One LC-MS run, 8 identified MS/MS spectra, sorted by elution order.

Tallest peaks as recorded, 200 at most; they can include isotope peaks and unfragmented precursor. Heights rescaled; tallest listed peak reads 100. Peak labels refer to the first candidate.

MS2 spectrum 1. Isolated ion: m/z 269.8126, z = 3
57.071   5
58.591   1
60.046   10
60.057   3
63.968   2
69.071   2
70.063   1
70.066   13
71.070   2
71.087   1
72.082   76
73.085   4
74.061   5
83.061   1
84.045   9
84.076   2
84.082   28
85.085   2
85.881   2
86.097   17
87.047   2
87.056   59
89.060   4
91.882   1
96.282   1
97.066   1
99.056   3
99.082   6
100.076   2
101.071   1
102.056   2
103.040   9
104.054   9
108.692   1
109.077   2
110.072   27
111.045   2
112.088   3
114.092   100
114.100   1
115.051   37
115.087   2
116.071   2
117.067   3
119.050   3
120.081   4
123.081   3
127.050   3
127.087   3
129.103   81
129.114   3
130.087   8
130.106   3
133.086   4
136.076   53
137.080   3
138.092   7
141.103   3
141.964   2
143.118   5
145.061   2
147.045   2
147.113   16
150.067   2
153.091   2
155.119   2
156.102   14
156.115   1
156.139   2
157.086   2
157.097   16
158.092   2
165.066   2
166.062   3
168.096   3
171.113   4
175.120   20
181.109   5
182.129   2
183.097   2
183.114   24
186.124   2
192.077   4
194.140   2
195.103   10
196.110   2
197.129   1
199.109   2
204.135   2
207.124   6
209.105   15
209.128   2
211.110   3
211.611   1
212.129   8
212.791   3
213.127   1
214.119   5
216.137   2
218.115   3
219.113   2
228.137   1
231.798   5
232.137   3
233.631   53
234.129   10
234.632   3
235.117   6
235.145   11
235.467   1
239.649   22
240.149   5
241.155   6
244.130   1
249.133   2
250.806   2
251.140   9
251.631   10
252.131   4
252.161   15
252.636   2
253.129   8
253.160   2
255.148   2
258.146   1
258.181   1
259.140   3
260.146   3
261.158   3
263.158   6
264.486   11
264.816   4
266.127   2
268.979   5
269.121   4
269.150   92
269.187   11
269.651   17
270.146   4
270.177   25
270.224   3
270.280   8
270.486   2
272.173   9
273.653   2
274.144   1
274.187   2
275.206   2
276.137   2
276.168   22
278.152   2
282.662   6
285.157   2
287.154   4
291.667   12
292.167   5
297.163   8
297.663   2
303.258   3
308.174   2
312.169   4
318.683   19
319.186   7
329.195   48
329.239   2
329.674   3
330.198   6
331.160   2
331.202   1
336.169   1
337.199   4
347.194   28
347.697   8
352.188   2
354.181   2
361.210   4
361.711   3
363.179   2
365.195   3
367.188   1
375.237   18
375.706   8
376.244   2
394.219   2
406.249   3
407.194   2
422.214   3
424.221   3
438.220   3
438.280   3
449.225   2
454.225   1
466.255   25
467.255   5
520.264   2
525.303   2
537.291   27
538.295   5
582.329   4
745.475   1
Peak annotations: {"175.120": "y1", "272.173": "y2", "329.195": "y3", "466.255": "y4", "233.631": "y4(2+)", "537.291": "y5", "318.683": "y6(2+)", "212.791": "y6(3+)", "347.194": "y7(2+)", "231.798": "y7(3+)", "375.706": "y8(2+)", "250.806": "y8(3+)", "115.051": "b2", "158.092": "y1-NH3", "255.148": "y2-NH3", "312.169": "y3-NH3", "449.225": "y4-NH3", "520.264": "y5-NH3", "253.129": "b4-H2O", "87.056": "a2", "214.119": "internal GGV", "228.137": "internal GVA", "266.127": "internal AHG", "285.157": "internal GGVA", "308.174": "internal VAH", "363.179": "internal AHGP", "365.195": "internal GVAH", "70.066": "immonium P", "72.082": "immonium V", "110.072": "immonium H", "112.088": "immonium R-NH3", "129.114": "immonium R", "71.070": "immonium P+i", "73.085": "immonium V+i", "213.127": "y6(3+)+i", "319.186": "y6(2+)+i", "330.198": "y3+i", "331.202": "y3+2i", "347.697": "y7(2+)+i", "467.255": "y4+i", "538.295": "y5+i"}
Interpretation: GGGVAHGPR
Match probability: 99%
Mods: none
Intensity explained: 34%
Source protein: Large ribosomal subunit protein uL4m (MRPL4, Q9BYD3)
Protein's organism: Homo sapiens
Neutral mass: 806.416 Da

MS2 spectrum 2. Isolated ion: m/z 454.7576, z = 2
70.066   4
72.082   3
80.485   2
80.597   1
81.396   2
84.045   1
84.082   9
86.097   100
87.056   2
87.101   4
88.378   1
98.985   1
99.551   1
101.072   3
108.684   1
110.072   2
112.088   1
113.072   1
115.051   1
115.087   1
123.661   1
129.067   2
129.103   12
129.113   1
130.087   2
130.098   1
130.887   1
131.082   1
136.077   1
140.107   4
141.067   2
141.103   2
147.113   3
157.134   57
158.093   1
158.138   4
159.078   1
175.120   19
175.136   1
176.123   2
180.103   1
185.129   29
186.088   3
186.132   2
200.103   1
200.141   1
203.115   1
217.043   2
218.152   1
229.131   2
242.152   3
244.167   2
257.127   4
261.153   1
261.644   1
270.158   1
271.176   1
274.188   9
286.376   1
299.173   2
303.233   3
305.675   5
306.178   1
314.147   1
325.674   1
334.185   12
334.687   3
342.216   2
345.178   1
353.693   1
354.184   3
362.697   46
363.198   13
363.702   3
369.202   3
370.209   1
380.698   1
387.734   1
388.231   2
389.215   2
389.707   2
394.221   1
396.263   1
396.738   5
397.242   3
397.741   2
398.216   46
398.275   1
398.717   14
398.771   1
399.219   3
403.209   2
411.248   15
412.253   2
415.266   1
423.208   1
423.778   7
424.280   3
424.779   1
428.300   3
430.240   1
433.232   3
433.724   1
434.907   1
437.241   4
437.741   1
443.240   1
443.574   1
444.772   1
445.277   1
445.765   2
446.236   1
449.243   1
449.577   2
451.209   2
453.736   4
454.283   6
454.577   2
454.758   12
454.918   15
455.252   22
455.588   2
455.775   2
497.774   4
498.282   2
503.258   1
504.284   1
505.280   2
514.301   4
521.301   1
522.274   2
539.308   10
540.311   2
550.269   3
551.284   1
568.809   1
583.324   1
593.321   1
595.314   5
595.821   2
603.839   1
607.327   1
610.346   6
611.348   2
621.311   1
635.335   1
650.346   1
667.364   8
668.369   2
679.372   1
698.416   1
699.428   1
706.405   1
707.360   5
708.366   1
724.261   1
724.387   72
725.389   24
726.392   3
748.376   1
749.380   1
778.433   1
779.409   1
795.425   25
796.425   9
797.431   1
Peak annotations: {"175.120": "y1", "274.188": "y2", "411.248": "y3", "539.308": "y4", "270.158": "y4(2+)", "610.346": "y5", "305.675": "y5(2+)", "667.364": "y6", "334.185": "y6(2+)", "724.387": "y7", "362.697": "y7(2+)", "795.425": "y8", "398.216": "y8(2+)", "185.129": "b2", "242.152": "b3", "299.173": "b4", "635.335": "b7", "158.093": "y1-NH3", "394.221": "y3-NH3", "261.644": "y4-NH3(2+)", "593.321": "y5-NH3", "650.346": "y6-NH3", "325.674": "y6-NH3(2+)", "707.360": "y7-NH3", "354.184": "y7-NH3(2+)", "389.707": "y8-NH3(2+)", "157.134": "a2", "271.176": "a4", "454.758": "precursor(2+)", "87.056": "internal GG-CO", "115.051": "internal GG", "129.067": "internal AG", "186.088": "internal AGG", "200.103": "internal AQ", "257.127": "internal GAQ", "314.147": "internal GGAQ", "72.082": "immonium V", "84.045": "immonium Q-NH3", "86.097": "immonium L/I", "101.072": "immonium Q", "110.072": "immonium H", "112.088": "immonium R-NH3", "129.113": "immonium R", "87.101": "immonium L/I+i", "158.138": "a2+i", "176.123": "y1+i", "186.132": "b2+i", "306.178": "y5(2+)+i", "334.687": "y6(2+)+i", "363.198": "y7(2+)+i", "363.702": "y7(2+)+2i", "398.717": "y8(2+)+i", "399.219": "y8(2+)+2i", "412.253": "y3+i", "540.311": "y4+i", "611.348": "y5+i", "668.369": "y6+i", "708.366": "y7-NH3+i", "725.389": "y7+i", "726.392": "y7+2i", "796.425": "y8+i", "797.431": "y8+2i"}
Interpretation: LAGGAQHVR
Match probability: 99%
Mods: none
Intensity explained: 72%
Source protein: WW domain-containing transcription regulator protein 1 (WWTR1, Q9GZV5)
Protein's organism: Homo sapiens
Neutral mass: 907.501 Da

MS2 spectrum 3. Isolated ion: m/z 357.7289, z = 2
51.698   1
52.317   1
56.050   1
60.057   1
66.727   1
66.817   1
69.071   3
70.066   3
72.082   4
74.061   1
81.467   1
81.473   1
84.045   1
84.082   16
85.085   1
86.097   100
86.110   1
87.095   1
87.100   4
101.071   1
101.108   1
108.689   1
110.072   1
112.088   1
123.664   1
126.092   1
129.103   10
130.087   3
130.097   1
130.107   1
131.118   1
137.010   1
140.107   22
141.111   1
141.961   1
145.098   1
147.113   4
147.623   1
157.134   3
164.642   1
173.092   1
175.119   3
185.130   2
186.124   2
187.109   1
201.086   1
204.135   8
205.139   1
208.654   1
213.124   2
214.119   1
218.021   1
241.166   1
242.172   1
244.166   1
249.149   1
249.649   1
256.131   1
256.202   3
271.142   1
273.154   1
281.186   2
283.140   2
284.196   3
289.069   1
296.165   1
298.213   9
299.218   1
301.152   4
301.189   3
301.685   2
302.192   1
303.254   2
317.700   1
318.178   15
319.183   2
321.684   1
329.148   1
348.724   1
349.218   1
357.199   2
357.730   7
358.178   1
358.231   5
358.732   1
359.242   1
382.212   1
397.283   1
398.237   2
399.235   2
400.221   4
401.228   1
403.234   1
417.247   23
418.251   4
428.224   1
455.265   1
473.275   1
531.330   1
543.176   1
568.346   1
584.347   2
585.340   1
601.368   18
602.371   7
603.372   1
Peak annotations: {"147.113": "y1", "204.135": "y2", "318.178": "y3", "417.247": "y4", "601.368": "y6", "301.189": "y6(2+)", "185.130": "b2", "298.213": "b3", "397.283": "b4", "568.346": "b6", "129.103": "y1-H2O", "130.087": "y1-NH3", "186.124": "y2-H2O", "187.109": "y2-NH3", "301.152": "y3-NH3", "399.235": "y4-H2O", "400.221": "y4-NH3", "584.347": "y6-NH3", "157.134": "a2", "348.724": "precursor-H2O(2+)", "349.218": "precursor-NH3(2+)", "357.730": "precursor(2+)", "214.119": "internal VN", "271.142": "internal VNG", "284.196": "internal ALV", "72.082": "immonium V", "84.082": "immonium K-NH3", "86.097": "immonium L/I", "101.108": "immonium K", "85.085": "immonium K-NH3+i", "87.100": "immonium L/I+i", "130.107": "y1-H2O+i", "205.139": "y2+i", "299.218": "b3+i", "319.183": "y3+i", "358.231": "precursor(2+)+i", "358.732": "precursor(2+)+2i", "401.228": "y4-NH3+i", "418.251": "y4+i", "602.371": "y6+i", "603.372": "y6+2i"}
Interpretation: LALVNGK
Match probability: 98%
Mods: none
Intensity explained: 76%
Source protein: Enhancer of mRNA-decapping protein 4 (EDC4, Q6P2E9)
Protein's organism: Homo sapiens
Neutral mass: 713.443 Da

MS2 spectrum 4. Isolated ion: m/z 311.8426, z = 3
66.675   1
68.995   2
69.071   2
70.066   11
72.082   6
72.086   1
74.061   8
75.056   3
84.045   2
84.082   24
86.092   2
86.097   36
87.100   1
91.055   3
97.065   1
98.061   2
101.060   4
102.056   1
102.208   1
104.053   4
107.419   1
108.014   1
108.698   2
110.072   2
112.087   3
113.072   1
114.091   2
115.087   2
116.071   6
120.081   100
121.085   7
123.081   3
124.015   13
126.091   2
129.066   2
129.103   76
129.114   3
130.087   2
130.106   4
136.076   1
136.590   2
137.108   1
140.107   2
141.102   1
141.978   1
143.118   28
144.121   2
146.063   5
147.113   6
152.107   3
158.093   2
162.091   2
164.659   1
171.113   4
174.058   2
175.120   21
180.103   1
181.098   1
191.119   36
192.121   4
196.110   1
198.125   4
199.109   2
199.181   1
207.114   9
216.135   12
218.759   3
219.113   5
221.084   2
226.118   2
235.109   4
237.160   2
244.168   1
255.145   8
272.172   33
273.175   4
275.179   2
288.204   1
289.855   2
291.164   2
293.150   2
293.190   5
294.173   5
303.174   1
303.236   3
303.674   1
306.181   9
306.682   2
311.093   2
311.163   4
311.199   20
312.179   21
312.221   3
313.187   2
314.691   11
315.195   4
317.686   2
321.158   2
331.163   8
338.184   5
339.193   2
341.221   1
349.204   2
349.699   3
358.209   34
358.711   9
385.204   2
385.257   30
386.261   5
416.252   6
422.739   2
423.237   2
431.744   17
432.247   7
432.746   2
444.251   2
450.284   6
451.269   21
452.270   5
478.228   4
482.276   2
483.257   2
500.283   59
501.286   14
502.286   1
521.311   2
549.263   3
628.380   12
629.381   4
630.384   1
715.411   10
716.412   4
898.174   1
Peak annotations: {"175.120": "y1", "272.172": "y2", "136.590": "y2(2+)", "385.257": "y3", "500.283": "y4", "628.380": "y5", "314.691": "y5(2+)", "715.411": "y6", "358.209": "y6(2+)", "431.744": "y7(2+)", "219.113": "b2", "549.263": "b5", "158.093": "y1-NH3", "255.145": "y2-NH3", "482.276": "y4-H2O", "483.257": "y4-NH3", "306.181": "y5-NH3(2+)", "349.204": "y6-H2O(2+)", "349.699": "y6-NH3(2+)", "422.739": "y7-H2O(2+)", "191.119": "a2", "198.125": "internal SK-H2O", "207.114": "internal FS-CO", "216.135": "internal SK", "235.109": "internal FS", "331.163": "internal SKD", "478.228": "internal FSKD", "70.066": "immonium P", "84.082": "immonium K-NH3", "86.097": "immonium L/I", "112.087": "immonium R-NH3", "120.081": "immonium F", "129.114": "immonium R", "87.100": "immonium L/I+i", "121.085": "immonium F+i", "192.121": "a2+i", "273.175": "y2+i", "306.682": "y5-NH3(2+)+i", "315.195": "y5(2+)+i", "358.711": "y6(2+)+i", "386.261": "y3+i", "423.237": "y7-H2O(2+)+i", "432.247": "y7(2+)+i", "432.746": "y7(2+)+2i", "501.286": "y4+i", "502.286": "y4+2i", "629.381": "y5+i", "630.384": "y5+2i", "716.412": "y6+i"}
Interpretation: AFSKDLPR
Match probability: 99%
Mods: none
Intensity explained: 62%
Source protein: Mitochondrial-processing peptidase subunit beta (PMPCB, O75439)
Protein's organism: Homo sapiens
Neutral mass: 932.506 Da

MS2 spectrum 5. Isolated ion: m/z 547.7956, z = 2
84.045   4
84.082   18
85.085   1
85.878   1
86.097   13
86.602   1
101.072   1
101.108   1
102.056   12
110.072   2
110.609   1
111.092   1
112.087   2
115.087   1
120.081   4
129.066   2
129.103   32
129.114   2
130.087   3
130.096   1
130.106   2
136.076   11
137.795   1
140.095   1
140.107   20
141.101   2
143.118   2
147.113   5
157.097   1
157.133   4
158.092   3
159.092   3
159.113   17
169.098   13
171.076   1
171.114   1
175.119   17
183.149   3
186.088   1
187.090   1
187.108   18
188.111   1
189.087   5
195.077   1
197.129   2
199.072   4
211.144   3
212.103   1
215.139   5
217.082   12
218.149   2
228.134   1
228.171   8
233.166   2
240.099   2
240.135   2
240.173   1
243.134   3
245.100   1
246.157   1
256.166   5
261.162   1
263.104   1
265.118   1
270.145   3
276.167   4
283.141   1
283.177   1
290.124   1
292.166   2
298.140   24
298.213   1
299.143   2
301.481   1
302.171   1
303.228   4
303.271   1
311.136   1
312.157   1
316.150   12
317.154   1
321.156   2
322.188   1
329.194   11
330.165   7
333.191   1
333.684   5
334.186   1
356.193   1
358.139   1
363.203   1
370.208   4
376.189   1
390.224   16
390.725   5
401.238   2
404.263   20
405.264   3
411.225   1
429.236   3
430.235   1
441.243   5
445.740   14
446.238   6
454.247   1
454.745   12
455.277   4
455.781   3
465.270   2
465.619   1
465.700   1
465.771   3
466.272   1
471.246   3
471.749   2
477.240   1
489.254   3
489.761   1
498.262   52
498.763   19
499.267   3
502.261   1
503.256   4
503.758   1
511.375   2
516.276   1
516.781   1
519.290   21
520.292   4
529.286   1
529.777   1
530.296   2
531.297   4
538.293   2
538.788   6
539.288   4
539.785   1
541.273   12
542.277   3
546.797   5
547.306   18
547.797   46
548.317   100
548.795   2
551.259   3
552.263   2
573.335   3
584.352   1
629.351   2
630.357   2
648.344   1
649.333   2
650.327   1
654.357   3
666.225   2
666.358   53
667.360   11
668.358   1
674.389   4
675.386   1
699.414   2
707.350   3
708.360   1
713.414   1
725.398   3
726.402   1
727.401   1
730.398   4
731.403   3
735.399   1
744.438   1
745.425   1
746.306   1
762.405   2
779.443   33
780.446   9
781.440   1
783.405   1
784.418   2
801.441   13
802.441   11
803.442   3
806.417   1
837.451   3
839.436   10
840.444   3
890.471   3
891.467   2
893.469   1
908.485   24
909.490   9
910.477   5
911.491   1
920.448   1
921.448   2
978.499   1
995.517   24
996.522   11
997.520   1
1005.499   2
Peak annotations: {"175.119": "y1", "276.167": "y2", "404.263": "y3", "519.290": "y4", "666.358": "y5", "333.684": "y5(2+)", "779.443": "y6", "390.224": "y6(2+)", "908.485": "y7", "454.745": "y7(2+)", "995.517": "y8", "498.262": "y8(2+)", "187.108": "b2", "316.150": "b3", "429.236": "b4", "158.092": "y1-NH3", "502.261": "y4-NH3", "648.344": "y5-H2O", "649.333": "y5-NH3", "890.471": "y7-H2O", "445.740": "y7-H2O(2+)", "978.499": "y8-NH3", "489.254": "y8-H2O(2+)", "169.098": "b2-H2O", "298.140": "b3-H2O", "411.225": "b4-H2O", "159.113": "a2", "401.238": "a4", "538.788": "precursor-H2O(2+)", "547.797": "precursor(2+)", "189.087": "internal SE-CO", "199.072": "internal SE-H2O", "215.139": "internal EL-CO", "217.082": "internal SE", "233.166": "internal LF-CO", "243.134": "internal EL", "261.162": "internal LF", "263.104": "internal FD", "312.157": "internal SEL-H2O", "330.165": "internal SEL", "376.189": "internal LFD", "84.045": "immonium E-H2O", "84.082": "immonium K-NH3", "86.097": "immonium L/I", "101.108": "immonium K", "102.056": "immonium E", "112.087": "immonium R-NH3", "120.081": "immonium F", "129.114": "immonium R", "85.085": "immonium K-NH3+i", "188.111": "b2+i", "299.143": "b3-H2O+i", "317.154": "b3+i", "334.186": "y5(2+)+i", "390.725": "y6(2+)+i", "405.264": "y3+i", "430.235": "b4+i", "446.238": "y7-H2O(2+)+i", "498.763": "y8(2+)+i", "499.267": "y8(2+)+2i", "520.292": "y4+i", "539.288": "precursor-H2O(2+)+i", "539.785": "precursor-H2O(2+)+2i", "667.360": "y5+i", "668.358": "y5+2i", "780.446": "y6+i", "891.467": "y7-H2O+i", "909.490": "y7+i", "996.522": "y8+i", "997.520": "y8+2i"}
Interpretation: VSELFDKTR
Match probability: 99%
Mods: none
Intensity explained: 58%
Source protein: Sorting nexin-6 (SNX6, Q9UNH7)
Protein's organism: Homo sapiens
Neutral mass: 1093.577 Da

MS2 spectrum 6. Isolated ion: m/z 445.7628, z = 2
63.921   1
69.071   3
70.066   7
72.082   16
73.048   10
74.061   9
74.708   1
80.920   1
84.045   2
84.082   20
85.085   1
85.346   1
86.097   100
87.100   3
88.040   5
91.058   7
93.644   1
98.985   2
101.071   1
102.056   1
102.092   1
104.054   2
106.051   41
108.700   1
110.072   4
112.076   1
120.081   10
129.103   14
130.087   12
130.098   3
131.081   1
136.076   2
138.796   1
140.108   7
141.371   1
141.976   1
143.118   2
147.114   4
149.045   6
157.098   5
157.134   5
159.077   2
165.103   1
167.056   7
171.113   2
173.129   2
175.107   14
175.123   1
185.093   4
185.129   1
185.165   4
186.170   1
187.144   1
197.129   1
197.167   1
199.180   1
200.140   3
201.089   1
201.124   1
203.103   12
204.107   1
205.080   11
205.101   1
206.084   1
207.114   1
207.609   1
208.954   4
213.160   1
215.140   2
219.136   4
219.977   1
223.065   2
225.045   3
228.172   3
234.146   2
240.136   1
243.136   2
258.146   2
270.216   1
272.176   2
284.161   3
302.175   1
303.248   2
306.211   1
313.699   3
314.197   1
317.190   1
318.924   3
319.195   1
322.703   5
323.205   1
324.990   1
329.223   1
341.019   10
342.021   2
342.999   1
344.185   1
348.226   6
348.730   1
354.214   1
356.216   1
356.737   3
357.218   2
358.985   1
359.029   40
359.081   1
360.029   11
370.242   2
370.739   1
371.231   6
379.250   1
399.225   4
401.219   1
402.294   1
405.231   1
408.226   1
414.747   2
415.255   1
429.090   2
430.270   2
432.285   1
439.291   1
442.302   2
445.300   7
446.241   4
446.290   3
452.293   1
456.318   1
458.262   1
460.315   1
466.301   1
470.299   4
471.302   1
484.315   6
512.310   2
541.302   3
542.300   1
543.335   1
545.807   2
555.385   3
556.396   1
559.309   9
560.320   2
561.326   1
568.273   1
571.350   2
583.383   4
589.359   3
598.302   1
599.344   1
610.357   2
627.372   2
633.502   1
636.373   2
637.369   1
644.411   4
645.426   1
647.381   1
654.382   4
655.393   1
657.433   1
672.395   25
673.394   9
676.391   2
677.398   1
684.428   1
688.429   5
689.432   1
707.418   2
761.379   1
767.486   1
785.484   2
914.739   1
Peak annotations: {"106.051": "y1", "219.136": "y2", "589.359": "y5", "688.429": "y6", "203.103": "b2", "302.175": "b3", "430.270": "b4", "559.309": "b5", "672.395": "b6", "785.484": "b7", "88.040": "y1-H2O", "201.124": "y2-H2O", "571.350": "y5-H2O", "185.093": "b2-H2O", "284.161": "b3-H2O", "541.302": "b5-H2O", "654.382": "b6-H2O", "74.061": "a1", "175.107": "a2", "215.140": "internal EL-CO", "228.172": "internal VK", "240.136": "internal KE-H2O", "243.136": "internal EL", "258.146": "internal KE", "329.223": "internal TVK", "357.218": "internal VKE", "371.231": "internal KEL", "458.262": "internal TVKE", "470.299": "internal VKEL", "484.315": "internal KELI", "72.082": "immonium V", "84.045": "immonium E-H2O", "84.082": "immonium K-NH3", "86.097": "immonium L/I", "102.056": "immonium E", "85.085": "immonium K-NH3+i", "87.100": "immonium L/I+i", "204.107": "b2+i", "471.302": "internal VKEL+i", "673.394": "b6+i", "689.432": "y6+i"}
Interpretation: TTVKELIS
Match probability: 99%
Mods: none
Intensity explained: 48%
Source protein: Protein DEK (DEK, P35659)
Protein's organism: Homo sapiens
Neutral mass: 889.511 Da

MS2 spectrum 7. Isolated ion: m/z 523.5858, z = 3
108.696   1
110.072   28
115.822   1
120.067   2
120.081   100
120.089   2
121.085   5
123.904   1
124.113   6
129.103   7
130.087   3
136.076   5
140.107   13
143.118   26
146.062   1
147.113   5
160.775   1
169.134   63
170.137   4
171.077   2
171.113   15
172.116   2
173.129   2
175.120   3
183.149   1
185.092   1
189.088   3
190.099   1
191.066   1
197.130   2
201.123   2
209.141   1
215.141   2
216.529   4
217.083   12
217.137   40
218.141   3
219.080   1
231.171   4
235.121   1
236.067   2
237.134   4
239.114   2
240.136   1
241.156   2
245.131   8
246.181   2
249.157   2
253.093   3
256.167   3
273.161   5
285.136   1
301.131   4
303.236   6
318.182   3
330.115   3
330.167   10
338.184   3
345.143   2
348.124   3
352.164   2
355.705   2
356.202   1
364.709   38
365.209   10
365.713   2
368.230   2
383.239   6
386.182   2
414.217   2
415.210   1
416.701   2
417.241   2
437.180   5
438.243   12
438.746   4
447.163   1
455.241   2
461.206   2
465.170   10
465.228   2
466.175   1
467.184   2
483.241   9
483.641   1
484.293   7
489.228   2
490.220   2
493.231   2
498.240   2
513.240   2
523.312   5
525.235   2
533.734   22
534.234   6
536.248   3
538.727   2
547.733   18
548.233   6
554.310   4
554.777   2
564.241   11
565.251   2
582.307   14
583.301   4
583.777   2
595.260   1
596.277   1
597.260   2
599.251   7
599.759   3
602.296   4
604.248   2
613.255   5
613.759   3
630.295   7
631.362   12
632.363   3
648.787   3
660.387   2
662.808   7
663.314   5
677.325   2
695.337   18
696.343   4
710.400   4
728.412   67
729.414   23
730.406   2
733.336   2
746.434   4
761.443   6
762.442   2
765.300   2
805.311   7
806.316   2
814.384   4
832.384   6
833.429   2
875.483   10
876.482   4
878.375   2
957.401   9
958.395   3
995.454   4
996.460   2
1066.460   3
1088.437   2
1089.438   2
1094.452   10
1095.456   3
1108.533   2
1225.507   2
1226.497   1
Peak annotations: {"231.171": "y2", "368.230": "y3", "695.337": "y6", "832.384": "y7", "416.701": "y7(2+)", "995.454": "y8", "498.240": "y8(2+)", "1108.533": "y9", "554.777": "y9(2+)", "662.808": "y11(2+)", "245.131": "b2", "461.206": "b4", "677.325": "y6-H2O", "814.384": "y7-H2O", "489.228": "y8-H2O(2+)", "217.137": "a2", "110.072": "immonium H", "136.076": "immonium Y", "218.141": "a2+i", "663.314": "y11(2+)+i", "696.343": "y6+i", "996.460": "y8+i"}
Interpretation: LMSELYHPDDHVL
Match probability: 99%
Mods: none
Intensity explained: 16%
Source protein: Translation initiation factor eIF2B subunit beta (EIF2B2, P49770)
Protein's organism: Homo sapiens
Neutral mass: 1567.736 Da
Probably co-isolated: GLFPFTHVK/2 at m/z 523.30, with y1 147.113, b2 171.113, y2 246.181, b3 318.182, y3 383.239, y6 728.412, y7 875.483

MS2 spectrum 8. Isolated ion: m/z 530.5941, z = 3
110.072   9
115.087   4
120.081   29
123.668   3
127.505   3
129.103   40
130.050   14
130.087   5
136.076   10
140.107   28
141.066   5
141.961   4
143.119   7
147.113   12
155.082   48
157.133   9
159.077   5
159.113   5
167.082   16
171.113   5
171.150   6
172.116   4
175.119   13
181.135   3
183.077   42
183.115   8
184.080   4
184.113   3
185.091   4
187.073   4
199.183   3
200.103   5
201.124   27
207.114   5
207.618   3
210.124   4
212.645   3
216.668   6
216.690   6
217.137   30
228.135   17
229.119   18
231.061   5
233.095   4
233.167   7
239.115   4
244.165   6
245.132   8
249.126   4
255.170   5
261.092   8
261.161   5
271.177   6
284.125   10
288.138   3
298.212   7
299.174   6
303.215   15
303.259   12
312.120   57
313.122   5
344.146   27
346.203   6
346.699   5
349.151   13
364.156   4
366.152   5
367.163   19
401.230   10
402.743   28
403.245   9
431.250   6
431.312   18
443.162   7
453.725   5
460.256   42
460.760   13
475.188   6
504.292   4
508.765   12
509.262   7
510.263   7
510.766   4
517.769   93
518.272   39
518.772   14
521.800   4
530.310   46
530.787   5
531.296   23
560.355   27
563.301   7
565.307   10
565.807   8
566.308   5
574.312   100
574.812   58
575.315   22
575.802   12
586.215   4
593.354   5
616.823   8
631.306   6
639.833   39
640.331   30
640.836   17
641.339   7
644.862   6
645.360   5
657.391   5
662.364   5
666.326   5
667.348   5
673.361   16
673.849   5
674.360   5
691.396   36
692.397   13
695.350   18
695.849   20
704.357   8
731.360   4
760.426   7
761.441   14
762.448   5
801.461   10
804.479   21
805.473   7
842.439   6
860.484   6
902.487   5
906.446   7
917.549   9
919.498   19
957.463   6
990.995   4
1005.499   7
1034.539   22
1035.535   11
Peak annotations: {"147.113": "y1", "303.215": "y2", "431.312": "y3", "560.355": "y4", "691.396": "y5", "346.203": "y5(2+)", "804.479": "y6", "402.743": "y6(2+)", "919.498": "y7", "460.256": "y7(2+)", "1034.539": "y8", "517.769": "y8(2+)", "574.312": "y9(2+)", "639.833": "y10(2+)", "704.357": "y11(2+)", "183.077": "b2", "312.120": "b3", "443.162": "b4", "129.103": "y1-H2O", "130.087": "y1-NH3", "902.487": "y7-NH3", "508.765": "y8-H2O(2+)", "565.307": "y9-H2O(2+)", "695.350": "y11-H2O(2+)", "731.360": "y12-NH3(2+)", "155.082": "a2", "284.125": "a3", "201.124": "internal LD-CO", "217.137": "internal ML-CO", "229.119": "internal LD", "231.061": "internal DD", "233.095": "internal EM-CO", "245.132": "internal ML", "261.092": "internal EM", "344.146": "internal LDD", "475.188": "internal MLDD", "184.080": "b2+i", "313.122": "b3+i", "403.245": "y6(2+)+i", "460.760": "y7(2+)+i", "518.272": "y8(2+)+i", "518.772": "y8(2+)+2i", "565.807": "y9-H2O(2+)+i", "566.308": "y9-H2O(2+)+2i", "574.812": "y9(2+)+i", "575.315": "y9(2+)+2i", "640.331": "y10(2+)+i", "640.836": "y10(2+)+2i", "641.339": "y10(2+)+3i", "692.397": "y5+i", "695.849": "y11-H2O(2+)+i", "1035.535": "y8+i"}
Interpretation: [Gln->pyro-Glu]-QAEMLDDLMEKRK
Match probability: 99%
Mods: cyclisation to pyroglutamate on the N-terminus
Intensity explained: 63%
Source protein: Adenylate kinase 2, mitochondrial (AK2, P54819)
Protein's organism: Homo sapiens
Neutral mass: 1588.760 Da

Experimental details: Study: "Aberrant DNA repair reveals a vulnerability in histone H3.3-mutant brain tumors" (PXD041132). Species of origin: Homo sapiens. Sample details: strain: U2OS; material: cells (histone gel bands from total extract). The proteins had been digested by trypsin. Instrument = Q Exactive HF; fragmentation = HCD.